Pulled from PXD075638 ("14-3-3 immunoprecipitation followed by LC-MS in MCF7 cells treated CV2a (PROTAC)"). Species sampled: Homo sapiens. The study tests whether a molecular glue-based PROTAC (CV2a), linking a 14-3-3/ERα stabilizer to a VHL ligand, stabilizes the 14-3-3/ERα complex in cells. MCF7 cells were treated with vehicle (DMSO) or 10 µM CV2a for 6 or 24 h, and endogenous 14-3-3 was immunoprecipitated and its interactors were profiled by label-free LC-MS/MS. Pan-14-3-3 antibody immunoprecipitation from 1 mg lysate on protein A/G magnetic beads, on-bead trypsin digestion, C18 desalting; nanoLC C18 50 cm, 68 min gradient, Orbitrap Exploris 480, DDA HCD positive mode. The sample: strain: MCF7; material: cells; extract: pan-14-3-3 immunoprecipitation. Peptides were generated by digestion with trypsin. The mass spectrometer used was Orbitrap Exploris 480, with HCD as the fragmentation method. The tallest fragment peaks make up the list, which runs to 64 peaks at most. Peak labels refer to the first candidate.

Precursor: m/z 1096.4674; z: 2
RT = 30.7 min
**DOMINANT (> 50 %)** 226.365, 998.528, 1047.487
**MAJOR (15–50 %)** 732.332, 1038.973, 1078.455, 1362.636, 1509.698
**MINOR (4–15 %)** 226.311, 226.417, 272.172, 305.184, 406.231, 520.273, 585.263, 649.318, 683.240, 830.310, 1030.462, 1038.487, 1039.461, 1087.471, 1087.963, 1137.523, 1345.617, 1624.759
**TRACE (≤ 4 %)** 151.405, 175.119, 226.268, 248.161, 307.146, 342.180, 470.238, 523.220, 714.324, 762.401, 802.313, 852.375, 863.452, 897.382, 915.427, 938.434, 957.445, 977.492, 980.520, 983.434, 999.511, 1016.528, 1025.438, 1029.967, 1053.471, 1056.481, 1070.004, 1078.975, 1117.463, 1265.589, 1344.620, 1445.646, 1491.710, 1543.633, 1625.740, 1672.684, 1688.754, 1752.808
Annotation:
  248.161 y2
  305.184 y3
  342.180 b4-H3PO4
  406.231 y4
  470.238 b5-H3PO4
  520.273 y5
  585.263 b6-H3PO4
  649.318 y6
  683.240 b6
  714.324 internal PQC(+57.02)NTI
  732.332 b7-H3PO4
  762.401 y7
  802.313 a7
  830.310 b7
  863.452 y8
  957.445 b9-H3PO4
  977.492 y9
  983.434 y18-H3PO4++
  1047.487 parent-H3PO4++
  1087.471 parent-H2O++
  1087.963 parent-NH3++
  1117.463 b10-H3PO4
  1137.523 y10
  1265.589 y11
  1344.620 y12-H2O
  1345.617 y12-NH3
  1362.636 y12
  1445.646 b13-H3PO4
  1491.710 y13-H2O
  1509.698 y13
  1543.633 b13
  1672.684 b14
  1688.754 b15-H3PO4
  1752.808 y15
Likeliest peptide: KSGS(+79.97)QDFPQC(+57.02)NTIENTGTK, 50% or KS(+79.97)GSQDFPQC(+57.02)NTIENTGTK, 45%
Localization is not certain.
Species: Homo sapiens; Measured neutral mass: 2190.920 Da